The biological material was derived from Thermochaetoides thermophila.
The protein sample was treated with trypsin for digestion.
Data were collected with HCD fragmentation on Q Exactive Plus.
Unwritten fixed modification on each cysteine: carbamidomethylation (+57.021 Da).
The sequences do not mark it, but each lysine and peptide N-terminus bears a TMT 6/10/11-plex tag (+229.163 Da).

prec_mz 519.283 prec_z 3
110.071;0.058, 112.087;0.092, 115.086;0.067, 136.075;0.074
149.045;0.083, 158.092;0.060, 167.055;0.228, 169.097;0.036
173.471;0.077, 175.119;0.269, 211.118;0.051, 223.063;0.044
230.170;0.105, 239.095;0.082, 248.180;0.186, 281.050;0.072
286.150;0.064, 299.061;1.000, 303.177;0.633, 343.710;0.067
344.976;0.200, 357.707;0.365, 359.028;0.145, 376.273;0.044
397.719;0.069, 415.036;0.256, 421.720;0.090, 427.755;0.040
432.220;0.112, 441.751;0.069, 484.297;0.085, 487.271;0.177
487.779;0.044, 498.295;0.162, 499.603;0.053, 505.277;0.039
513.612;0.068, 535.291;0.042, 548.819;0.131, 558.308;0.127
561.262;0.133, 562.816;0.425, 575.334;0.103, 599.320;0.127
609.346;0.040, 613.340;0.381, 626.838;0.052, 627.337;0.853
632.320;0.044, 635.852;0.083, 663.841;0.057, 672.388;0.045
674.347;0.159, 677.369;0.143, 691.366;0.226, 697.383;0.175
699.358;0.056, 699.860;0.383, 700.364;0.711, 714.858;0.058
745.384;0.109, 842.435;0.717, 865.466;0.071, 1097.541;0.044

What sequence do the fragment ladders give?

Precursor at m/z 519.283 and 3+, hence neutral mass 1554.827 Da.

y ions, from the C-terminus, starting at water plus a proton (19.018):
y1 175.119: +156.101 = R
y2 303.177: +128.058 = Q
y3 432.220: +129.043 = E
y4 561.262: +129.042 = E
y5 674.347: +113.085 = L/I
y6 745.384: +71.037 = A
y7 842.435: +97.051 = P
Subtracting the last y ion from MH+: 713.40 = a gap (residues unknown)

b series (read from the N-terminus; start 1.007, a proton):
b2 487.271: +486.264 = maybe A + W, or C(+57.02) + P, or E + Q, after taking off the terminal +229.16; order not shown
b3 558.308: +71.037 = A

Between the cleavages of b 558.308 and y 842.435, by the precursor mass: 156.10 = R

Partial sequence: (486.264 Da)ARPALEEQR. L stands for leucine or isoleucine, which have the same mass.

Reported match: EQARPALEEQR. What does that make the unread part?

[TMT6plex]-EQ accounts for the 486.264 gap (calc. 486.264).
Whole peptide: calculated 1554.832 Da, measured 1554.827.

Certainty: 99%
Explained peaks:
112.087,imm(R-17)
158.092,y1-17
169.097,internal-PA
175.119,y1
230.170,cleaved tag
286.150,y2-17
303.177,y2
357.707,b4^2
397.719,b5-17^2
421.720,y7^2
432.220,y3
441.751,b6^2
487.271,b2
498.295,b7^2
513.612,parent-17^3
535.291,y9^2
558.308,b3
561.262,y4
562.816,b8^2
599.320,y10^2
627.337,b9^2
674.347,y5
691.366,b10^2
697.383,b4-17
745.384,y6
842.435,y7
865.466,b6-17